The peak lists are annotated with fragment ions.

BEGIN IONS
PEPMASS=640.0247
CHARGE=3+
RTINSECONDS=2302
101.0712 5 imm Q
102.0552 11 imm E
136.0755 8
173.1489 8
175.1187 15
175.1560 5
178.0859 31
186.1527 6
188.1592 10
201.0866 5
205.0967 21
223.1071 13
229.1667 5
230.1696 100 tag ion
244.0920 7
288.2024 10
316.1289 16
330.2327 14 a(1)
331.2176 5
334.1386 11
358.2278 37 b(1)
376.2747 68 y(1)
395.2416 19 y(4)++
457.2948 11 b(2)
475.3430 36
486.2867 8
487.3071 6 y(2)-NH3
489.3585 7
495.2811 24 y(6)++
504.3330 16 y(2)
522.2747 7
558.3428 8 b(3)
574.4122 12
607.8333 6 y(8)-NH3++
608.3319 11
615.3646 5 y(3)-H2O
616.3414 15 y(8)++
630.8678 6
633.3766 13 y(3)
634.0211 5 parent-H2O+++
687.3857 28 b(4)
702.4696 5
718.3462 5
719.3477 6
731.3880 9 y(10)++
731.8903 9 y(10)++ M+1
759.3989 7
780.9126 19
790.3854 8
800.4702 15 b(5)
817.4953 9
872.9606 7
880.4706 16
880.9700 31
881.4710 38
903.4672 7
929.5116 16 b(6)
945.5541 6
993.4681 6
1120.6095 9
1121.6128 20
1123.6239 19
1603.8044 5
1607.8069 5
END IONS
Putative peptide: (tmt)-QVTELEAEREQK(tmt), probability 99%
Modified residues: a TMT 6/10/11-plex tag on the N-terminus and a TMT 6/10/11-plex tag on K12
Chemical formula: C76[13C]8H142N20[15N]2O28
Calculated mass: 1917.0573 Da
Error: -2.6 ppm
Explained intensity: 47%
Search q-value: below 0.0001
Taxon: Mus musculus
Measured neutral mass: 1917.052 Da
Residues whose order the peaks leave open: A7-E8

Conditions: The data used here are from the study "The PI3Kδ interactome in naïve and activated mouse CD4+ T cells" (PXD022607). The sample was obtained from Mus musculus. The proteins had been digested by trypsin. MS2 spectra: HCD, acquired on Q Exactive Plus.